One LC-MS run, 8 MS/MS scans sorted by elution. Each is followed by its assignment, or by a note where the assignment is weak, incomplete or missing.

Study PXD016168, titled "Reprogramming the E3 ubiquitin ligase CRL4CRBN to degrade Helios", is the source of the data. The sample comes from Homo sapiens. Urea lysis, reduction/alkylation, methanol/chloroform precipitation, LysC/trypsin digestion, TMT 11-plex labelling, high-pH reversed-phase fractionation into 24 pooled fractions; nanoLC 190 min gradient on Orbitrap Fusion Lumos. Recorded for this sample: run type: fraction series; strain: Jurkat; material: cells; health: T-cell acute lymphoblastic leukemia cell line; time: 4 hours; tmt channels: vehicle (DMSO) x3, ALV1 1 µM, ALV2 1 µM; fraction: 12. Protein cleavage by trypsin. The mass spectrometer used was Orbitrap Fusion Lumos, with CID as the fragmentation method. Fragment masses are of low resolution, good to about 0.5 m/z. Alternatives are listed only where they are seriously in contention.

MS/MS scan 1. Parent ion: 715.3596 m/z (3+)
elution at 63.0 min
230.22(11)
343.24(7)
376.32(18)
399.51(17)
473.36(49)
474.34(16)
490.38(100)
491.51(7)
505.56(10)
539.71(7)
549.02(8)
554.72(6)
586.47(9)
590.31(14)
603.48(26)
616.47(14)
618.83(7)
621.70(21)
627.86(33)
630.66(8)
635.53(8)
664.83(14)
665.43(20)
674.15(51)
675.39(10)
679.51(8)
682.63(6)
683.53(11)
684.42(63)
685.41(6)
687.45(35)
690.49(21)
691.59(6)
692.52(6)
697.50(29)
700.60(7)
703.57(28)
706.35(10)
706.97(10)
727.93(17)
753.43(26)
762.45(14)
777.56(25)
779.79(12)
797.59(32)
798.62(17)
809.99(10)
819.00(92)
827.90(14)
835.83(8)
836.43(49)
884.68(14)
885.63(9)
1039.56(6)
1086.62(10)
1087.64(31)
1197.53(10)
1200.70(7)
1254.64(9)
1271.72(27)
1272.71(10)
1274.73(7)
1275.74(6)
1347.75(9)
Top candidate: [TMT6plex]-ENS[Phospho]PSSQSAGLSSINK[TMT6plex], possible; [TMT6plex]-ENSPS[Phospho]SQSAGLSSINK[TMT6plex], unlikely; [TMT6plex]-ENSPSS[Phospho]QSAGLSSINK[TMT6plex], unlikely; [TMT6plex]-ENSPSSQS[Phospho]AGLSSINK[TMT6plex], unlikely
Precursor neutral mass: 2143.057 Da
Assignments for the leading candidate:
230.22(11) ?
343.24(7) ?
376.32(18) y1
399.51(17) ?
473.36(49) b2
474.34(16) b2 iso1
490.38(100) y2
491.51(7) y2 iso1
505.56(10) ?
539.71(7) ?
549.02(8) ?
554.72(6) b8-H2O(2+)
586.47(9) y3-NH3
590.31(14) b9-H2O(2+)
603.48(26) y3
616.47(14) ?
618.83(7) b10-H2O(2+)
621.70(21) ?
627.86(33) b10(2+)
630.66(8) ?
635.53(8) b11-H3PO4(2+)
664.83(14) ?
665.43(20) ?
674.15(51) ?
675.39(10) ?
679.51(8) ?
682.63(6) ?
683.53(11) ?
684.42(63) b11(2+)
685.41(6) ?
687.45(35) ?
690.49(21) y4
691.59(6) y4 iso1
692.52(6) ?
697.50(29) ?
700.60(7) ?
703.57(28) ?
706.35(10) ?
706.97(10) ?
727.93(17) b12(2+)
753.43(26) ?
762.45(14) b13-H2O(2+)
777.56(25) y5
779.79(12) ?
797.59(32) ?
798.62(17) ?
809.99(10) ?
819.00(92) b14-H2O(2+)
827.90(14) b14(2+)
835.83(8) ?
836.43(49) y14(2+)
884.68(14) y15-H2O(2+) or b15(2+)
885.63(9) ?
1039.56(6) b7
1086.62(10) ?
1087.64(31) ?
1197.53(10) b9
1200.70(7) ?
1254.64(9) b10
1271.72(27) ?
1272.71(10) ?
1274.73(7) ?
1275.74(6) ?
1347.75(9) ?

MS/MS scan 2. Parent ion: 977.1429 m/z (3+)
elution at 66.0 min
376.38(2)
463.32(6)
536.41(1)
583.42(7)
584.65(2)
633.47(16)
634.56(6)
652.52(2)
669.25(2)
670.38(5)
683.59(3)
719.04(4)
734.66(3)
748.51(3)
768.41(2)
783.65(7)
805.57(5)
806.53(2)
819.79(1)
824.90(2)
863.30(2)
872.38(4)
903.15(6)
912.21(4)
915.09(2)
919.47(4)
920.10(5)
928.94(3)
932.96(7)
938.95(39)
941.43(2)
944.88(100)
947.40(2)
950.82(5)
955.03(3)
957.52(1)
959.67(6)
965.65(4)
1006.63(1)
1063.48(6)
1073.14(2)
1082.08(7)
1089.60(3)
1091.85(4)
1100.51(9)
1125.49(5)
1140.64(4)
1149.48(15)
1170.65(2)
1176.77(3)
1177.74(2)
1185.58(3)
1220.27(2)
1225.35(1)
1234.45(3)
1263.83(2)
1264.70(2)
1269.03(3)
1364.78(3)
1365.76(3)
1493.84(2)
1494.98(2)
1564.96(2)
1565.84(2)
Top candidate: [TMT6plex]-RQSS[Phospho]PSC[Carbamidomethyl]GPVAETSSIGNGDGISK[TMT6plex], possible; [TMT6plex]-RQS[Phospho]SPSC[Carbamidomethyl]GPVAETSSIGNGDGISK[TMT6plex], unlikely; [TMT6plex]-RQSSPS[Phospho]C[Carbamidomethyl]GPVAETSSIGNGDGISK[TMT6plex], unlikely
Precursor neutral mass: 2928.407 Da
Assignments for the leading candidate:
376.38(2) ?
463.32(6) y2
536.41(1) ?
583.42(7) b3-H2O
584.65(2) ?
633.47(16) y4
634.56(6) ?
652.52(2) ?
669.25(2) ?
670.38(5) b4-H3PO4
683.59(3) ?
719.04(4) b11(2+)
734.66(3) b12-H3PO4(2+)
748.51(3) y5
768.41(2) b4
783.65(7) ?
805.57(5) y6
806.53(2) y6 iso1
819.79(1) ?
824.90(2) ?
863.30(2) ?
872.38(4) ?
903.15(6) ?
912.21(4) ?
915.09(2) ?
919.47(4) y7
920.10(5) ?
928.94(3) ?
932.96(7) ?
938.95(39) ?
941.43(2) ?
944.88(100) p-H3PO4(3+)
947.40(2) ?
950.82(5) ?
955.03(3) ?
957.52(1) ?
959.67(6) ?
965.65(4) ?
1006.63(1) ?
1063.48(6) ?
1073.14(2) ?
1082.08(7) ?
1089.60(3) y9
1091.85(4) b19(2+)
1100.51(9) b20-H3PO4(2+)
1125.49(5) ?
1140.64(4) ?
1149.48(15) b20(2+)
1170.65(2) ?
1176.77(3) y10
1177.74(2) y10 iso1
1185.58(3) ?
1220.27(2) ?
1225.35(1) ?
1234.45(3) ?
1263.83(2) ?
1264.70(2) ?
1269.03(3) ?
1364.78(3) y12
1365.76(3) b10
1493.84(2) y13
1494.98(2) y13 iso1
1564.96(2) y14
1565.84(2) ?

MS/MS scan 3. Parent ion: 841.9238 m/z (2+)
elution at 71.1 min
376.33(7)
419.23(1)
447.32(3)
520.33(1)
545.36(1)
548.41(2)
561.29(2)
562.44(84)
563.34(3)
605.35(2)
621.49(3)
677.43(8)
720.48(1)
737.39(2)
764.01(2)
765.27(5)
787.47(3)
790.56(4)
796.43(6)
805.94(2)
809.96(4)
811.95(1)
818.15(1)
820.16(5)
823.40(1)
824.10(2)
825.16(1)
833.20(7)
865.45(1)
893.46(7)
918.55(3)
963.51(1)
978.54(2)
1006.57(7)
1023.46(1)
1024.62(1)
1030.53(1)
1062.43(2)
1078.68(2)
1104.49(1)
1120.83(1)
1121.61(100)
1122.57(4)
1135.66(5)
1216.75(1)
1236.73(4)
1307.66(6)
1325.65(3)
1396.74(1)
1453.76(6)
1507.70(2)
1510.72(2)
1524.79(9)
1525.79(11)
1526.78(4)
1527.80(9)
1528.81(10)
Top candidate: [TMT6plex]-GC[Carbamidomethyl]TGC[Carbamidomethyl]QIDWK[TMT6plex], confident
Theoretical neutral mass: 1681.8322 Da | Precursor error: +0.5 ppm | Explained intensity: 70% | Precursor neutral mass: 1681.833 Da | Termini: one end was not made by the enzyme
Assignments:
376.33(7) y1
419.23(1) ?
447.32(3) b2
520.33(1) a3
545.36(1) ?
548.41(2) b3
561.29(2) ?
562.44(84) y2
563.34(3) y2 iso1
605.35(2) b4
621.49(3) ?
677.43(8) y3
720.48(1) ?
737.39(2) ?
764.01(2) ?
765.27(5) b5
787.47(3) ?
790.56(4) y4
796.43(6) ?
805.94(2) ?
809.96(4) ?
811.95(1) ?
818.15(1) ?
820.16(5) ?
823.40(1) ?
824.10(2) ?
825.16(1) ?
833.20(7) p-H2O(2+)
865.45(1) ?
893.46(7) b6
918.55(3) y5
963.51(1) ?
978.54(2) ?
1006.57(7) b7
1023.46(1) ?
1024.62(1) ?
1030.53(1) ?
1062.43(2) ?
1078.68(2) ?
1104.49(1) ?
1120.83(1) ?
1121.61(100) b8
1122.57(4) b8 iso1
1135.66(5) y7
1216.75(1) ?
1236.73(4) y8
1307.66(6) b9
1325.65(3) ?
1396.74(1) ?
1453.76(6) ?
1507.70(2) ?
1510.72(2) ?
1524.79(9) ?
1525.79(11) ?
1526.78(4) ?
1527.80(9) ?
1528.81(10) ?

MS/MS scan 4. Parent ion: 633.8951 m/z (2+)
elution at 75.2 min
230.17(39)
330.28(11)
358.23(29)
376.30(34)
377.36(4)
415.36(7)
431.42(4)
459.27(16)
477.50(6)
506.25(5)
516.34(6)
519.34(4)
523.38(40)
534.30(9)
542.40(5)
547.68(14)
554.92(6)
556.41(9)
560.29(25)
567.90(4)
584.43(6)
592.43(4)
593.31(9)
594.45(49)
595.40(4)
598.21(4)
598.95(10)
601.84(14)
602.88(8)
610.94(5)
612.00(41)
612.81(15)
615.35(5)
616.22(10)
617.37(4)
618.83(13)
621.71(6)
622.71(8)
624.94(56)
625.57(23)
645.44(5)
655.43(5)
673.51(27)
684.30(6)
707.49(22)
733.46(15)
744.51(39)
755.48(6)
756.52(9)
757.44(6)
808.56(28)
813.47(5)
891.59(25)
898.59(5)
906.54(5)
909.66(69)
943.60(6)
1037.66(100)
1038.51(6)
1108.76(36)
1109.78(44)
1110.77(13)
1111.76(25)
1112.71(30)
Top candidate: [TMT6plex]-QTTLAFK[TMT6plex], confident
Theoretical neutral mass: 1265.7749 Da | Precursor error: +0.6 ppm | Explained intensity: 45% | Precursor neutral mass: 1265.776 Da
Assignments:
230.17(39) ?
330.28(11) a1
358.23(29) b1
376.30(34) y1
377.36(4) y1 iso1
415.36(7) ?
431.42(4) a2
459.27(16) b2
477.50(6) ?
506.25(5) ?
516.34(6) ?
519.34(4) ?
523.38(40) y2
534.30(9) ?
542.40(5) b3-H2O
547.68(14) ?
554.92(6) ?
556.41(9) ?
560.29(25) b3
567.90(4) ?
584.43(6) ?
592.43(4) ?
593.31(9) ?
594.45(49) y3
595.40(4) y3 iso1
598.21(4) ?
598.95(10) ?
601.84(14) ?
602.88(8) ?
610.94(5) ?
612.00(41) ?
612.81(15) ?
615.35(5) ?
616.22(10) ?
617.37(4) ?
618.83(13) ?
621.71(6) ?
622.71(8) ?
624.94(56) p-H2O(2+)
625.57(23) ?
645.44(5) a4
655.43(5) b4-H2O
673.51(27) b4
684.30(6) ?
707.49(22) y4
733.46(15) ?
744.51(39) b5
755.48(6) ?
756.52(9) ?
757.44(6) ?
808.56(28) y5
813.47(5) ?
891.59(25) b6
898.59(5) ?
906.54(5) ?
909.66(69) y6
943.60(6) ?
1037.66(100) ?
1038.51(6) ?
1108.76(36) ?
1109.78(44) ?
1110.77(13) ?
1111.76(25) ?
1112.71(30) ?

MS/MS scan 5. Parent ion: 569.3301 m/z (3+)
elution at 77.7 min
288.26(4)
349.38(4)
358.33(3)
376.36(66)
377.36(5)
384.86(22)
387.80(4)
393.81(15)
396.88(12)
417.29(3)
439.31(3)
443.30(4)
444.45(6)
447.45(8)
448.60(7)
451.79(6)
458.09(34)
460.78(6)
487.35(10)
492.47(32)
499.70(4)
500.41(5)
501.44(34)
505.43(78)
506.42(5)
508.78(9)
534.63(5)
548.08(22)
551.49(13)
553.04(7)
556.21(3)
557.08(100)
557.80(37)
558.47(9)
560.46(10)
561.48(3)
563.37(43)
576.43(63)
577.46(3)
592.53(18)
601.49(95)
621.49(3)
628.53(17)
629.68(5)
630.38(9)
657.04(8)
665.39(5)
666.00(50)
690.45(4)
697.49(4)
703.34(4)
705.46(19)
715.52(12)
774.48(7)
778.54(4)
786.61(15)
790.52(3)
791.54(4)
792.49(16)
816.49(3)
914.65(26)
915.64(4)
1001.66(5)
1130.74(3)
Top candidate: [TMT6plex]-TLLASAQSEAEK[TMT6plex], confident
Theoretical neutral mass: 1704.9664 Da | Precursor error: +1.2 ppm | Explained intensity: 81% | Precursor neutral mass: 1704.968 Da | Termini: one end was not made by the enzyme
Assignments:
288.26(4) ?
349.38(4) ?
358.33(3) ?
376.36(66) y1
377.36(5) y1 iso1
384.86(22) b6-H2O(2+)
387.80(4) ?
393.81(15) b6(2+)
396.88(12) y5(2+)
417.29(3) ?
439.31(3) ?
443.30(4) ?
444.45(6) b2
447.45(8) ?
448.60(7) ?
451.79(6) ?
458.09(34) b7(2+)
460.78(6) y6(2+)
487.35(10) y2-H2O or y7-H2O(2+)
492.47(32) b8-H2O(2+)
499.70(4) ?
500.41(5) ?
501.44(34) b8(2+)
505.43(78) y2
506.42(5) y2 iso1
508.78(9) ?
534.63(5) ?
548.08(22) ?
551.49(13) ?
553.04(7) ?
556.21(3) ?
557.08(100) b9-H2O(2+)
557.80(37) ?
558.47(9) y3-H2O
560.46(10) ?
561.48(3) ?
563.37(43) p-H2O(3+)
576.43(63) y3
577.46(3) y3 iso1
592.53(18) b10-H2O(2+)
601.49(95) b10(2+)
621.49(3) ?
628.53(17) b4
629.68(5) b4 iso1
630.38(9) ?
657.04(8) b11-H2O(2+)
665.39(5) ?
666.00(50) b11(2+)
690.45(4) ?
697.49(4) b5-H2O
703.34(4) ?
705.46(19) y4
715.52(12) b5
774.48(7) y5-H2O
778.54(4) ?
786.61(15) b6
790.52(3) ?
791.54(4) ?
792.49(16) y5
816.49(3) ?
914.65(26) b7
915.64(4) b7 iso1
1001.66(5) b8
1130.74(3) b9

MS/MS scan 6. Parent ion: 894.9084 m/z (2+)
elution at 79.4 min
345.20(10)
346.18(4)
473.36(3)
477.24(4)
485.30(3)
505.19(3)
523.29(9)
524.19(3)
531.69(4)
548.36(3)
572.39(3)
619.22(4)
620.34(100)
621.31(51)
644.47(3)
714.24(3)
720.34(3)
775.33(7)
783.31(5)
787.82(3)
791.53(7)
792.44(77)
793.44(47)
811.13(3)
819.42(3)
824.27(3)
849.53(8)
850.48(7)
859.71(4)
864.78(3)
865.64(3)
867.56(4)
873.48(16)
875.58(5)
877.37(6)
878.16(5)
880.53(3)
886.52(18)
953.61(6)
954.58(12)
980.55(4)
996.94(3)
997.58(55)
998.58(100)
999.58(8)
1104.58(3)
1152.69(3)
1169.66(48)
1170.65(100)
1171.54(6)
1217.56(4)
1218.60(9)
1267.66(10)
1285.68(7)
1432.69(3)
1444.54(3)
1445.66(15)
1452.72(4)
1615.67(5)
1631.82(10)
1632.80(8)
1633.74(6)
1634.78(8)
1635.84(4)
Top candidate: [TMT6plex]-DC[Carbamidomethyl]N[Deamidated]GDTPNLSFYR, confident
Theoretical neutral mass: 1787.7988 Da | Precursor error: +2.0 ppm | Explained intensity: 48% | Precursor neutral mass: 1787.802 Da
Assignments:
345.20(10) b1
346.18(4) ?
473.36(3) ?
477.24(4) a2
485.30(3) y3
505.19(3) b2
523.29(9) ?
524.19(3) ?
531.69(4) ?
548.36(3) ?
572.39(3) y4
619.22(4) ?
620.34(100) b3
621.31(51) b3 iso1
644.47(3) ?
714.24(3) ?
720.34(3) ?
775.33(7) b5-NH3
783.31(5) ?
787.82(3) ?
791.53(7) ?
792.44(77) b5
793.44(47) b5 iso1
811.13(3) ?
819.42(3) ?
824.27(3) ?
849.53(8) ?
850.48(7) ?
859.71(4) ?
864.78(3) ?
865.64(3) ?
867.56(4) ?
873.48(16) ?
875.58(5) ?
877.37(6) ?
878.16(5) ?
880.53(3) ?
886.52(18) ?
953.61(6) ?
954.58(12) ?
980.55(4) y8-NH3
996.94(3) ?
997.58(55) y8
998.58(100) ?
999.58(8) ?
1104.58(3) b8
1152.69(3) y10-NH3
1169.66(48) y10
1170.65(100) ?
1171.54(6) ?
1217.56(4) b9
1218.60(9) ?
1267.66(10) y11-NH3
1285.68(7) ?
1432.69(3) ?
1444.54(3) ?
1445.66(15) ?
1452.72(4) ?
1615.67(5) ?
1631.82(10) ?
1632.80(8) ?
1633.74(6) ?
1634.78(8) ?
1635.84(4) ?

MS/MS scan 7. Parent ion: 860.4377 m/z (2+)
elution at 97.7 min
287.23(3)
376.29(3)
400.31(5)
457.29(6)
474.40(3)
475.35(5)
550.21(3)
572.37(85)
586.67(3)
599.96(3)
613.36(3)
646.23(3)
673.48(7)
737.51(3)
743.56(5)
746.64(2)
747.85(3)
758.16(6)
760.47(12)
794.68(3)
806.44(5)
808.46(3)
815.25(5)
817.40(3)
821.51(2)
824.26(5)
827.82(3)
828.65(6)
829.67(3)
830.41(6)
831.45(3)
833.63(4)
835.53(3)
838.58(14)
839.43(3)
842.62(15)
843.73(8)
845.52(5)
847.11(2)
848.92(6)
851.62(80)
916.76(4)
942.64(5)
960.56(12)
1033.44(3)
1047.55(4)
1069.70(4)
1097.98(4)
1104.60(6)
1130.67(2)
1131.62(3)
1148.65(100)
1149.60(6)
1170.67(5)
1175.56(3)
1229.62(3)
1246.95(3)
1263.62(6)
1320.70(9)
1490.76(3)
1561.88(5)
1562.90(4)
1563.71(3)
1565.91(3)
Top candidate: [TMT6plex]-GLGN[Deamidated]TWTPIC[Carbamidomethyl]NTR, confident
Theoretical neutral mass: 1718.8613 Da | Precursor error: -0.3 ppm | Explained intensity: 68% | Precursor neutral mass: 1718.861 Da
Assignments:
287.23(3) b1
376.29(3) ?
400.31(5) b2
457.29(6) b3
474.40(3) ?
475.35(5) ?
550.21(3) y4
572.37(85) b4
586.67(3) ?
599.96(3) ?
613.36(3) ?
646.23(3) ?
673.48(7) b5
737.51(3) ?
743.56(5) ?
746.64(2) ?
747.85(3) ?
758.16(6) ?
760.47(12) y6
794.68(3) ?
806.44(5) ?
808.46(3) ?
815.25(5) ?
817.40(3) ?
821.51(2) ?
824.26(5) ?
827.82(3) ?
828.65(6) ?
829.67(3) ?
830.41(6) ?
831.45(3) ?
833.63(4) ?
835.53(3) ?
838.58(14) ?
839.43(3) ?
842.62(15) b6-NH3
843.73(8) b6-NH3 iso1
845.52(5) ?
847.11(2) ?
848.92(6) ?
851.62(80) p-H2O(2+)
916.76(4) ?
942.64(5) b7-H2O
960.56(12) b7
1033.44(3) ?
1047.55(4) y8
1069.70(4) ?
1097.98(4) ?
1104.60(6) ?
1130.67(2) y9-H2O
1131.62(3) y9-NH3
1148.65(100) y9
1149.60(6) y9 iso1
1170.67(5) b9
1175.56(3) ?
1229.62(3) ?
1246.95(3) ?
1263.62(6) y10
1320.70(9) y11
1490.76(3) ?
1561.88(5) ?
1562.90(4) ?
1563.71(3) ?
1565.91(3) ?

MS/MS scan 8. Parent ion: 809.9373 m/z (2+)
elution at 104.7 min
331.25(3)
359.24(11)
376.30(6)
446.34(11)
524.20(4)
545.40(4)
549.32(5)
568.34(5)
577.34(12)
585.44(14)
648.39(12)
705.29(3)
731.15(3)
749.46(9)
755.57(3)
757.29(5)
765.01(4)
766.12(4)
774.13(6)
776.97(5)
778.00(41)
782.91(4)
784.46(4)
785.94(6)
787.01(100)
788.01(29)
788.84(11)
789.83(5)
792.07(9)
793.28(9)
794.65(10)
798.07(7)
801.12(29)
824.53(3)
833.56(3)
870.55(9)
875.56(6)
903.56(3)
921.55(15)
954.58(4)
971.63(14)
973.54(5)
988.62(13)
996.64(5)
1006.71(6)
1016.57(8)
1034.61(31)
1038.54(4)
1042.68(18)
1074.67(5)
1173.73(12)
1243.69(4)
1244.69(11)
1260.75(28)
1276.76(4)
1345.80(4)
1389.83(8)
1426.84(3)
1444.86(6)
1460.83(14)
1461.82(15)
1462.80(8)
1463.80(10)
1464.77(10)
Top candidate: [TMT6plex]-ESMATGS[Formyl]IPITVR, probable
Theoretical neutral mass: 1617.8599 Da | Precursor error: +0.1 ppm | Explained intensity: 41% | Precursor neutral mass: 1617.860 Da
Assignments:
331.25(3) a1
359.24(11) b1
376.30(6) ?
446.34(11) b2
524.20(4) ?
545.40(4) ?
549.32(5) a3
568.34(5) y5-NH3
577.34(12) b3
585.44(14) y5
648.39(12) b4
705.29(3) ?
731.15(3) ?
749.46(9) b5
755.57(3) ?
757.29(5) ?
765.01(4) ?
766.12(4) ?
774.13(6) ?
776.97(5) ?
778.00(41) ?
782.91(4) ?
784.46(4) ?
785.94(6) ?
787.01(100) ?
788.01(29) ?
788.84(11) ?
789.83(5) ?
792.07(9) ?
793.28(9) ?
794.65(10) ?
798.07(7) ?
801.12(29) p-H2O(2+)
824.53(3) ?
833.56(3) ?
870.55(9) y8
875.56(6) ?
903.56(3) b7-H2O
921.55(15) b7
954.58(4) y9-NH3
971.63(14) y9
973.54(5) ?
988.62(13) ?
996.64(5) ?
1006.71(6) ?
1016.57(8) b8-H2O
1034.61(31) b8
1038.54(4) ?
1042.68(18) y10
1074.67(5) ?
1173.73(12) y11
1243.69(4) y12-NH3
1244.69(11) b10
1260.75(28) y12
1276.76(4) ?
1345.80(4) b11
1389.83(8) ?
1426.84(3) b12-H2O
1444.86(6) b12
1460.83(14) ?
1461.82(15) ?
1462.80(8) ?
1463.80(10) ?
1464.77(10) ?